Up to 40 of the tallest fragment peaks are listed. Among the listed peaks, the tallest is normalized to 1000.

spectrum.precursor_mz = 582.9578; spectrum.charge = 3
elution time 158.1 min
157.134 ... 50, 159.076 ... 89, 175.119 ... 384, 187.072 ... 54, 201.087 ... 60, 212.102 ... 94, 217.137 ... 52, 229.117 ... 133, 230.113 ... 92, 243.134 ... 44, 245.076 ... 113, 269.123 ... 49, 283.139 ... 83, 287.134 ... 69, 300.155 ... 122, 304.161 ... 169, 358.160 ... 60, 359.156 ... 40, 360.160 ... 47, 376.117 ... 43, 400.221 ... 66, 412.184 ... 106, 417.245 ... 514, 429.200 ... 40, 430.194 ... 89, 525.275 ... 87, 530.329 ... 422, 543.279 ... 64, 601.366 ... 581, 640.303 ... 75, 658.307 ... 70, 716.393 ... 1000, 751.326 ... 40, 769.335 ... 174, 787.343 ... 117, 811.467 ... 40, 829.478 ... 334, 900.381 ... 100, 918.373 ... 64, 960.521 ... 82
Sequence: AGTAELDEMLDALLER
ID confidence: 99%
Modifications: none
Chemical formula: C73H123N19O28S
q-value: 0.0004
Organism: Cupriavidus metallidurans
Precursor neutral mass: 1745.852 Da
Interpreted peaks: 716.393 -> y6, 601.366 -> y5, 417.245 -> y3, 530.329 -> y4, 175.119 -> y1, 829.478 -> y7, 769.335 -> b8-H2O, 304.161 -> y2, 229.117 -> LD internal, 300.155 -> LDA internal, 787.343 -> b8, 245.076 -> DE internal, 412.184 -> b5-H2O, 900.381 -> b9-H2O, 212.102 -> b3-H2O, 230.113 -> b3, 159.076 -> GT internal, 430.194 -> b5, 283.139 -> b4-H2O, 960.521 -> y8, 658.307 -> b7, 287.134 -> y2-NH3, 400.221 -> y3-NH3, 543.279 -> b6, 201.087 -> AE internal, 358.160 -> ELD internal, 187.072 -> DA internal, 360.160 -> MLD internal, 243.134 -> EL internal, 376.117 -> DEM internal, 429.200 -> AELD internal, 811.467 -> y7-H2O, 359.156 -> GTAE internal

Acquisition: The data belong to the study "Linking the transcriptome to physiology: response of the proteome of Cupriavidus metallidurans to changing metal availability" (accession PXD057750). In terms of species, the sample is from Cupriavidus metallidurans CH34. Recorded for this sample: medium: Tris-buffered mineral salt medium with sodium gluconate. Enzyme: trypsin. Fragmentation by HCD; spectra measured on Orbitrap Exploris 480.